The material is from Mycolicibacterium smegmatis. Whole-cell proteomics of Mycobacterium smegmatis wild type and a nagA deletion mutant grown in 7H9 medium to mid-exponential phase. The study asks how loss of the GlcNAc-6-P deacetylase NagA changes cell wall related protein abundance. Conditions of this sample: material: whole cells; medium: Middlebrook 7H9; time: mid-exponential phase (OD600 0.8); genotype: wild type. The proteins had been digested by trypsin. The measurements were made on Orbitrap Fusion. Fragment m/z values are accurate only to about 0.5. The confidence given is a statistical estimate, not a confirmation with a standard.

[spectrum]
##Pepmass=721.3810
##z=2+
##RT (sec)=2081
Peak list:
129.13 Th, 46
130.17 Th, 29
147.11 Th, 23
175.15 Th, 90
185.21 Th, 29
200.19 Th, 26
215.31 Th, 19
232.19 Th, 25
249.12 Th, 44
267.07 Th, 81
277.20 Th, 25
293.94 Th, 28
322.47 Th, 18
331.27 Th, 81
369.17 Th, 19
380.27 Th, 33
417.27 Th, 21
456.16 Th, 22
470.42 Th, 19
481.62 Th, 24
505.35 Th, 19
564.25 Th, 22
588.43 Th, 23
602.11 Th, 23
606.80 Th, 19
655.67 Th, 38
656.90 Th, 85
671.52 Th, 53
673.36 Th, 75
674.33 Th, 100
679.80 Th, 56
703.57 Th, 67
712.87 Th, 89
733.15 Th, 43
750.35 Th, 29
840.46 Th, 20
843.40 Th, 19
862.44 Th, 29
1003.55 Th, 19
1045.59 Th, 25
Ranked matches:
- EHLTTLPFGDRR 99%
Modifications: none
Molecular formula: C63H100N20O19
Calculated monoisotopic mass: 1440.7474 Da
Precursor error: +0.1 ppm
Matched intensity: 41%
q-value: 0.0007
Source protein: Linear primary-alkylsulfatase (MSMEG_6339, A0R5W9)
Measured neutral mass: 1440.747 Da
Order not fixed by the main ion series: T5-F8, G9-D10
Matched peaks: 175.15 [y1] | 249.12 [b2-H2O] | 267.07 [b2] | 331.27 [y2] | 380.27 [b3] | 470.42 [b8++] | 481.62 [y8++] | 564.25 [b5-H2O] | 588.43 [y10++] | 656.90 [y11++] | 712.87 [prec-H2O++] | 843.40 [y7-NH3] | 1045.59 [y9-NH3]